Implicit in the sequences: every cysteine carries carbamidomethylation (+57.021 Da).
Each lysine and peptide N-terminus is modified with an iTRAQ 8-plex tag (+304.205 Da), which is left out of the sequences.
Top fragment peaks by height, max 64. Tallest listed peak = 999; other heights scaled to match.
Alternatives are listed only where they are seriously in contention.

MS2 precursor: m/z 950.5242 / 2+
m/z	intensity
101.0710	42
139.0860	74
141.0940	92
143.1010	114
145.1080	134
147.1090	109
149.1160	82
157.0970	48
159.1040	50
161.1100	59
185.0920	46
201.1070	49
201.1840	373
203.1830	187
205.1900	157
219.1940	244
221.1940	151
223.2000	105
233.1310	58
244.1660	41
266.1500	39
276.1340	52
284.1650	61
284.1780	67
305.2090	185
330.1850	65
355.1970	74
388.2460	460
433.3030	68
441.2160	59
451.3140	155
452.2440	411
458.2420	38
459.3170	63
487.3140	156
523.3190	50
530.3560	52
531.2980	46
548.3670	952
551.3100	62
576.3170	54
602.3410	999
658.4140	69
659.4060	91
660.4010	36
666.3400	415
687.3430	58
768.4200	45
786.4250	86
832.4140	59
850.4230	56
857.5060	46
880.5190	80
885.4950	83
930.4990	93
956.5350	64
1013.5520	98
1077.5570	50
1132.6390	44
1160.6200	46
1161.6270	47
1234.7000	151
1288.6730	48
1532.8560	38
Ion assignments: y1 (451.31), y2 (548.37), y5 (880.52), y9 (1234.70), b1 (452.24), b2 (551.31), b3 (666.34), b5 (850.42), b8 (1077.56), y1-H2O (433.30), y2-H2O (530.36), y3-H2O (658.41), y3-NH3 (659.41), b2-CH4SO (487.31), b3-CH4SO (602.34), b5-CH4SO (786.43), b5-H2O (832.41), b6-CH4SO (885.50), b7-CH4SO (956.54), b8-CH4SO (1013.55), b9-CH4SO (1160.62), b10-CH4SO (1288.67), a2 (523.32), AGF internal (276.13), PSVA internal (355.20), immonium Q (101.07), cleaved tag (305.21), b9-CH4SO M+1 (1161.63)
Suggested sequence: M[+15.9949]VDPSVAGFQPK (confidence 99%)
Modifications: oxidation on M1 | Molecular formula: C71[13C]14H138N20[15N]2O24S | Calculated mass: 1899.0385 Da | Precursor mass error: -2.5 ppm | Matched intensity: 57% | Bond coverage: 8 of 11 | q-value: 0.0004 | Observed mass: 1899.034 Da | Order not shown by the fragments: P4-S5, V6-A7, F9-Q10

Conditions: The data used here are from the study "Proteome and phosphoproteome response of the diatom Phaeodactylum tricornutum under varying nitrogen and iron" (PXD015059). The specimen is from Phaeodactylum tricornutum. Recorded for this sample: material: cells. Cleaved with trypsin. The peptides were measured on LTQ Orbitrap Velos.